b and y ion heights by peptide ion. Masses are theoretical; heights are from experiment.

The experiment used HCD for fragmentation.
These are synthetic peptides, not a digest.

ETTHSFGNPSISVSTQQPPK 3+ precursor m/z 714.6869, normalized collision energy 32
147.113/57 "y1"
171.113/28 "y3^2+"
244.166/165 "y2"
341.218/1000 "y3"
393.211/18 "y7^2+"
437.688/30 "b8^2+"
469.204/54 "b4"
469.277/55 "y4"
486.215/82 "b9^2+"
529.731/81 "b10^2+"
556.236/76 "b5"
597.336/51 "y5"
629.789/30 "b12^2+"
634.846/21 "y12^2+"
698.383/162 "y6"
703.305/39 "b6"
760.326/81 "b7"
785.415/603 "y7"
837.392/126 "b16^2+"
874.369/583 "b8"
884.484/166 "y8"
901.421/20 "b17^2+"
971.516/610 "y9"
1058.454/137 "b10"
1084.600/141 "y10"
1258.570/31 "b12"

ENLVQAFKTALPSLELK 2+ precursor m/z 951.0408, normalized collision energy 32
147.113/243 "y1"
244.093/570 "b2"
260.197/408 "y2"
357.177/892 "b3"
389.239/141 "y3"
456.245/272 "b4"
502.324/47 "y4"
584.304/93 "b5"
589.356/26 "y5"
655.341/172 "b6"
686.408/1000 "y6"
723.422/197 "y13^2+"
772.956/158 "y14^2+"
799.492/246 "y7"
802.409/100 "b7"
829.498/147 "y15^2+"
870.529/207 "y8"
886.519/39 "y16^2+"
971.577/519 "y9"
1031.552/103 "b9"
1099.672/348 "y10"
1102.589/144 "b10"
1215.673/284 "b11"
1246.741/406 "y11"
1317.778/376 "y12"
1445.836/260 "y13"
1544.905/79 "y14"

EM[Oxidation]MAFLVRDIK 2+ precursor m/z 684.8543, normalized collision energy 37
147.113/468 "y1"
260.197/482 "y2"
277.085/609 "b2"
375.224/60 "y3"
408.126/165 "b3"
445.777/24 "y7^2+"
479.163/37 "b4"
481.295/32 "y8^2+"
531.325/258 "y4"
546.815/29 "y9^2+"
620.333/12 "y10^2+"
630.393/354 "y5"
743.477/568 "y6"
890.546/1000 "y7"
961.583/727 "y8"
1092.623/677 "y9"
1109.512/86 "b9"